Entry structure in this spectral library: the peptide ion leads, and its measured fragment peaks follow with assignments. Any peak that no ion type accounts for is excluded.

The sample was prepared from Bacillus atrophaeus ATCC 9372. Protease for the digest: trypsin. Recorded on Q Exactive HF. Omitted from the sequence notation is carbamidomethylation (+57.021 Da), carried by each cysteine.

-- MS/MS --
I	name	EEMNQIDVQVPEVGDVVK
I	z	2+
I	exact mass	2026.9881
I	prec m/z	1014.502
ProductMz    Height       annotation
147.113      7            y(1)
259.092      9            b(2)
357.175      6            internal QID
486.162      7            b(4)-H2O
517.296      14           y(5)
614.222      20           b(5)-H2O
616.365      9            y(6)
632.235      8            b(5)
727.302      8            b(6)-H2O
745.422      7            y(7)
842.462      100          y(8)
941.545      26           y(9)
1052.544     19           y(10)-NH3
1069.581     14           y(10)
1168.645     16           y(11)
1283.675     43           y(12)
1396.746     17           y(13)
P(correct): 0.99